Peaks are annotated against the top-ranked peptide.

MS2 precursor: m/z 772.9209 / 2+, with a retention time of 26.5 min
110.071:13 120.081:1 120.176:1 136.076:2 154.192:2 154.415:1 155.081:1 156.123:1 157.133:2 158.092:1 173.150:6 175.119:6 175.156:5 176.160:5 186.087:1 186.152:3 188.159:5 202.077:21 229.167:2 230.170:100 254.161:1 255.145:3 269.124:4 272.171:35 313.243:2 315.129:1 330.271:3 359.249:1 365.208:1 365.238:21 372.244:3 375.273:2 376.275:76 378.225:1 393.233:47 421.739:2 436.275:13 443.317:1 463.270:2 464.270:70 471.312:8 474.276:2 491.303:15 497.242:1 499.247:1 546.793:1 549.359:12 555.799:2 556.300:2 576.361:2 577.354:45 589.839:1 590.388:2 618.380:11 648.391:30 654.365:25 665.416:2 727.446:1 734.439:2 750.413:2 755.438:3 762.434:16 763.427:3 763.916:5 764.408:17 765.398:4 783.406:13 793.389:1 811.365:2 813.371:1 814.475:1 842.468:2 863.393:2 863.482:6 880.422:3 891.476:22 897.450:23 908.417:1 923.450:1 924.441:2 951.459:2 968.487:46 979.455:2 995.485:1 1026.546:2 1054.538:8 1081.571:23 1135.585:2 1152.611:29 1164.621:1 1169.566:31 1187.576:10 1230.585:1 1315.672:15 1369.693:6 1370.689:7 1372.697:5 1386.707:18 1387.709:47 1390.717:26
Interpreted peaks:
- immonium Y, 136.08
- AN-CO internal, 158.09
- AN internal, 186.09
- intact tag, 230.17
- ANE internal, 315.13
- y1-NH3, 359.25
- a1, 365.24
- y1, 376.28
- b1, 393.23
- a2, 436.28
- b2, 464.27
- y2-NH3, 474.28
- y2, 491.30
- a3, 549.36
- b3, 577.35
- b4, 648.39
- y3, 654.37
- a5, 734.44
- b5, 762.43
- precursor-H2O++, 763.92
- precursor-NH3++, 764.41
- y4-H2O, 765.40
- y4, 783.41
- a6, 863.48
- y5-NH3, 880.42
- b6, 891.48
- y5, 897.45
- y6-NH3, 951.46
- y6, 968.49
- a7, 1026.55
- b7, 1054.54
- y7, 1081.57
- y8-NH3, 1135.59
- y8, 1152.61
- b8, 1169.57
Suggested sequence: [TMT6plex]-YAIANEYDK[TMT6plex] - near certain, 99%
Mods: a TMT 6/10/11-plex tag on the N-terminus and a TMT 6/10/11-plex tag on K9 | Elemental formula: C65[13C]8H111N13[15N]2O21 | Monoisotopic mass: 1543.8288 Da | Precursor mass error: -1.0 ppm | Share of listed intensity explained: 68% | Backbone bonds with an ion: 8 of 8 | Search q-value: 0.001

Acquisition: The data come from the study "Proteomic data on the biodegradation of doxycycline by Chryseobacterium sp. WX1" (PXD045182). Species: Chryseobacterium sp. P567. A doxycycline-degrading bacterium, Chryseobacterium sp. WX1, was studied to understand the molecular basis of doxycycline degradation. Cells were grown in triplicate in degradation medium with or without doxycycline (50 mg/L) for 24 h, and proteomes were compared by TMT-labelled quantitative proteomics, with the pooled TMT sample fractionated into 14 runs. The sample: strain: WX1; material: cells; time: 24 h; medium: doxycycline degradation medium. The proteins had been digested by trypsin. Acquisition details: instrument Orbitrap Exploris 480, fragmentation HCD.